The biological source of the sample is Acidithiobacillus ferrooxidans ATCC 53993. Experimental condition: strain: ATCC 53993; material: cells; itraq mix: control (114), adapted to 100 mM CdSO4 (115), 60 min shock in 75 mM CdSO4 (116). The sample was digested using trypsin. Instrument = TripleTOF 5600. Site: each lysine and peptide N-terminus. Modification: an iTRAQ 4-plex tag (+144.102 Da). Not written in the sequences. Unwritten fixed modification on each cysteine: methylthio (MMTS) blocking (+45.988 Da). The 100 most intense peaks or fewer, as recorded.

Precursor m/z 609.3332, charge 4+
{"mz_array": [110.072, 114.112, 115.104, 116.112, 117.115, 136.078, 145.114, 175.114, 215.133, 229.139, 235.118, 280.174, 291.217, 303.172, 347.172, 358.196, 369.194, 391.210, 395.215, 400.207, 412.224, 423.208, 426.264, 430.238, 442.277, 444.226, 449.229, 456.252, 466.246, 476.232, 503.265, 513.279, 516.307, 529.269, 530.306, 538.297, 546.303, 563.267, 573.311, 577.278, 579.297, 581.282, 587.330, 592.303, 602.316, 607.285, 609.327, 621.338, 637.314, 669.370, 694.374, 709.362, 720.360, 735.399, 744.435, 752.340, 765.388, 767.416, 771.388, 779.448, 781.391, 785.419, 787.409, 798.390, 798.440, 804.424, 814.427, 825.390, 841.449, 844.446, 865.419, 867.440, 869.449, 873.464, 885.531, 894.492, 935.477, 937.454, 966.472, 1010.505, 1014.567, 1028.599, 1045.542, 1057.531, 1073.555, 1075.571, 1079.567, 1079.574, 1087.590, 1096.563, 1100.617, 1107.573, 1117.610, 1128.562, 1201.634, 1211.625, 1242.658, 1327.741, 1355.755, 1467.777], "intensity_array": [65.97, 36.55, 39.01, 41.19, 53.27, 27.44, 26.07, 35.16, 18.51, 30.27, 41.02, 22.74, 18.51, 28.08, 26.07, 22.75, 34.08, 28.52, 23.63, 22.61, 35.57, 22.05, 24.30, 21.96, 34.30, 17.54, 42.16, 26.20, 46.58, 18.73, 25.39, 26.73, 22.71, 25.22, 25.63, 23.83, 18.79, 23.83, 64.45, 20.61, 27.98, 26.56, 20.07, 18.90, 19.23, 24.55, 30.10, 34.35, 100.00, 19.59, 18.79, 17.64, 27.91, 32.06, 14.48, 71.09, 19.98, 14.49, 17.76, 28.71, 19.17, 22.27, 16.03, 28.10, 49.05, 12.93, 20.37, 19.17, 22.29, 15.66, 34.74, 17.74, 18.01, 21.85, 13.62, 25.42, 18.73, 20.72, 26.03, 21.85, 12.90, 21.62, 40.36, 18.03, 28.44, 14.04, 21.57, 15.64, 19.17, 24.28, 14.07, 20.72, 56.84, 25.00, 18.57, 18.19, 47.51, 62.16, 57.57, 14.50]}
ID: DRRPELYAPILTLDGNPHRG
Reliability: secure, 99%
Could also be: none
Molecular formula: C104[13C]3H172N33[15N]O31
Calculated monoisotopic mass: 2433.2999 Da
Share of listed intensity explained: 40%
Backbone bonds with an ion: 11 of 19
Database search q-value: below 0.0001
Protein match: N-carbamoylputrescine amidase (aguB, A0A2W1KDZ7)
Taxon: Acidithiobacillus ferrooxidans
Residues whose order the peaks leave open: D1-E5, Y7-A8, G15-N16, H18-G20
Explained peaks:
369.194,y3
466.246,y4
637.314,y6
752.340,y7
865.419,y8
966.472,y9
1079.567,y10
546.303,y15^3
798.440,b5
456.252,b6^2
573.311,b8^2
1242.658,b9
1355.755,b10
449.229,y4-17
563.267,y5-17
1079.574,y19-17^2
781.391,b5-17
391.210,b5-17^2
894.492,b6-17
1057.531,b7-17
529.269,b7-17^2
669.370,b10-18^2
609.327,prec^4
110.072,Imm-H
136.078,Imm-Y
114.112,reporter ion
115.104,reporter ion
116.112,reporter ion
117.115,reporter ion